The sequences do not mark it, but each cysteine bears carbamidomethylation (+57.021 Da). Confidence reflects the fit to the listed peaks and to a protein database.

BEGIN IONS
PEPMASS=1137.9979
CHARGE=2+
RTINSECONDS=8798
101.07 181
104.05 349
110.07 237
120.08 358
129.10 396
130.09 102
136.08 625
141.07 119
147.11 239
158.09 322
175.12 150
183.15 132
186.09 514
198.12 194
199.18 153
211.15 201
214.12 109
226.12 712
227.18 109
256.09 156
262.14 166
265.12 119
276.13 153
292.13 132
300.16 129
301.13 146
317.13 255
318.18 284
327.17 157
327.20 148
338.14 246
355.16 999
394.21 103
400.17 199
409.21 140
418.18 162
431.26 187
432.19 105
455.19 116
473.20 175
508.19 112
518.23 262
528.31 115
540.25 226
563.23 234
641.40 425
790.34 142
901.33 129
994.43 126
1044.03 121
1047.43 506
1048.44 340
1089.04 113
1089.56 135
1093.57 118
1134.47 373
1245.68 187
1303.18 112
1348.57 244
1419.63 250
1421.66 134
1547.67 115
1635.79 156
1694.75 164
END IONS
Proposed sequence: NAMTYFQATLSPCSYMFDK
How sure: 99%
Next best: none close
Modified residues: only the fixed ones | Share of listed intensity explained: 45% | Source protein: Transcriptional regulatory protein (CAALFM_C204160WA, Q5AHJ1) | Protein positions: 138-156 | Observed mass: 2273.981 Da | Order not shown by the fragments: N1-A2, T9-L10, P12-C13, S14-Y15
Fragment ions: 101.07 is imm(Q), 104.05 is imm(M), 120.08 is imm(F), 129.10 is y1-H2O, 130.09 is y1-NH3, 136.08 is imm(Y), 147.11 is y1, 158.09 is a2, 186.09 is b2, 262.14 is y2, 317.13 is b3, 400.17 is b4-H2O, 409.21 is y3, 418.18 is b4, 508.19 is int(PCSY), 540.25 is y4, 563.23 is b5-H2O, 790.34 is y6, 1047.43 is y8, 1134.47 is y9, 1348.57 is y11, 1419.63 is y12, 1547.67 is y13, 1694.75 is y14

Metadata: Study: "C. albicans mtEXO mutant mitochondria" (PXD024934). Taxonomy: Candida albicans. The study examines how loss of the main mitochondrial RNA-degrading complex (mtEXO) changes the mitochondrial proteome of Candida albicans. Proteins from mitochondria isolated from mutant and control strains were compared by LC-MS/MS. Recorded for this sample: material: isolated mitochondria; extract: FASP trypsin digest. The peptides come from proteins digested with trypsin. Instrument: LTQ Orbitrap Elite; fragmentation: HCD.